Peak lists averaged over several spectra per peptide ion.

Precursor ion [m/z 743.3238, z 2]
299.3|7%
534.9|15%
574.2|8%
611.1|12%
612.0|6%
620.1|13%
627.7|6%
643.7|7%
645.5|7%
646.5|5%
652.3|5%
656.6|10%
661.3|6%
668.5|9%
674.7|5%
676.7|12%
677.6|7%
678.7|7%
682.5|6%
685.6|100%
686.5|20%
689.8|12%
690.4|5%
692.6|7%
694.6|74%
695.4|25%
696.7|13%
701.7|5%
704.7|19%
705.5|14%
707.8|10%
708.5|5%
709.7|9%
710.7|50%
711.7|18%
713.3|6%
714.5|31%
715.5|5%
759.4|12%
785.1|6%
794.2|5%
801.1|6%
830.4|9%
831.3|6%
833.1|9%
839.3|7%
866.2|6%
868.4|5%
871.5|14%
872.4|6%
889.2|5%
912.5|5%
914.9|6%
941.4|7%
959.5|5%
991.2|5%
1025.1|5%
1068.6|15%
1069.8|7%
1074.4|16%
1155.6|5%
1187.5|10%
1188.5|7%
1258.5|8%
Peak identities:
- 574.2: y4+
- 759.4: y6+
- 830.4: y7+
- 959.5: y8+
- 1074.4: y9+
- 1187.5: y10+
- 1258.5: y11+
- 299.3: b3+
- 912.5: b9+
- 1068.6: b10+
- 534.9: b10++
- 1155.6: b11+
- 661.3: y6-H3PO4+
- 941.4: y8-H2O+
- 620.1: b12-H3PO4++
- 694.6: p-H3PO4++
- 1069.8: b10+ isotope
- 1188.5: y10+ isotope
Interpretation: NLALDEAGQRST[Phospho]M
Confidence in the match: moderate, 70%
Next best: NLALDEAGQRS[Phospho]TM (very low, 30%)
Positional isomers that this scan does not fully resolve.

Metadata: Taxonomy: Plasmodium falciparum. Fragmentation was done with CID. MS2 resolution: low (0.5 m/z tolerance).